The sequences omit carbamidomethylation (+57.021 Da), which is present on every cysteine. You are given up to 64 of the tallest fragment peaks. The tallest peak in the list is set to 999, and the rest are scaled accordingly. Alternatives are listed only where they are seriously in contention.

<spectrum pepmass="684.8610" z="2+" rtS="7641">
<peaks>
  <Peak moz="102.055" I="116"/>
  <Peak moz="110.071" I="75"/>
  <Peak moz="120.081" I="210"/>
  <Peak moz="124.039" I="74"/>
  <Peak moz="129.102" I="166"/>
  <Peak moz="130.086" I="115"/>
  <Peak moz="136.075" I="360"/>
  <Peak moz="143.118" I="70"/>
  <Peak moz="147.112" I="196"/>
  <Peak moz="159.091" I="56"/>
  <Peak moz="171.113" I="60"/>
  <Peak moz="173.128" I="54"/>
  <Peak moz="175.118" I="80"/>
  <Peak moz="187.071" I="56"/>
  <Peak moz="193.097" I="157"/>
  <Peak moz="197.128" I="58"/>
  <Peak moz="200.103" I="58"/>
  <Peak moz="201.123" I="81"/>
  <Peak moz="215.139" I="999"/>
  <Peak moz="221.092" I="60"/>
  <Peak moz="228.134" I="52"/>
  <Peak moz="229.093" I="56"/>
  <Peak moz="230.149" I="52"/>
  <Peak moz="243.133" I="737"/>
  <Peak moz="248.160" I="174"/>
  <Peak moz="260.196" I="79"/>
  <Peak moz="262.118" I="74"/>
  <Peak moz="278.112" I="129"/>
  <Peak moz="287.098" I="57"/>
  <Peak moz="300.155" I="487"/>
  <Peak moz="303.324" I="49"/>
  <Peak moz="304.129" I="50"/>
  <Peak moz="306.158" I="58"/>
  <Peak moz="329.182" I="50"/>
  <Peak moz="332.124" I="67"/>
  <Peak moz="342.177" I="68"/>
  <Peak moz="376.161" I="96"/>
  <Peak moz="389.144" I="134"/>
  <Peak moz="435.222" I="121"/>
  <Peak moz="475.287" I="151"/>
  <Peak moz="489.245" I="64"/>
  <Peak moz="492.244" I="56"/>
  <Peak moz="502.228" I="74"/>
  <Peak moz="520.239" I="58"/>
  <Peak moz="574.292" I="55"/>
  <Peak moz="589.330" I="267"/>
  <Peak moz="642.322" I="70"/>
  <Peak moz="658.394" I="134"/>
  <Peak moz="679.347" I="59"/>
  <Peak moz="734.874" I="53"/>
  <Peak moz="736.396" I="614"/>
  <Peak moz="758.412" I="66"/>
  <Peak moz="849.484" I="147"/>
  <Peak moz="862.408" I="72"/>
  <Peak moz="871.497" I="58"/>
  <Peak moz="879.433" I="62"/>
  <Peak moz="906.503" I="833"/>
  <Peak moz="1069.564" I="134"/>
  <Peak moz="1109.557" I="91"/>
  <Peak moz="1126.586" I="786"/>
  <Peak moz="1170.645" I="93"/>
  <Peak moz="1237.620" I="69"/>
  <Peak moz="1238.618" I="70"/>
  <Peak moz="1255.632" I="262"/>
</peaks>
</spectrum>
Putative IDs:
* IEGYGLFNNITK: 99%
Modifications: none; Backbone bonds with an ion: 10 of 11; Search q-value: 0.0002; Residues whose order the peaks leave open: N9-I10
Peak annotations:
y1 147.112
y2 248.160
y4 475.287
y5 589.330
y6 736.396
y7 849.484
y8 906.503
y9 1069.564
y10 1126.586
y11 1255.632
b2 243.133
b3 300.155
b5 520.239
y1-H2O 129.102
y1-NH3 130.086
y2-H2O 230.149
y10-NH3 1109.557
y11-H2O 1237.620
b5-H2O 502.228
a2 215.139
a5 492.244
int. GL-CO 143.118
int. GL 171.113
int. EG 187.071
int. GY-CO 193.097
int. GY 221.092
int. NI 228.134
int. NN 229.093
int. FN 262.118
int. GYG 278.112
int. NIT 329.182
int. NNI 342.177
int. FNN 376.161
int. LFNN 489.245
immonium E 102.055
immonium F 120.081
immonium Y 136.075
y11-H2O M+1 1238.618

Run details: Sample conditions: organism: microbial mat metagenome (Epsilon- and Gammaproteobacteria); material: filamentous microbial biofilm; setting: shallow-water marine gas vent, about 3 m depth; extract: total protein, Laemmli buffer and urea, in-gel trypsin digest; method: label-free nanoLC-MS/MS, C18, Q Exactive HF, data-dependent acquisition. The sample was digested using trypsin.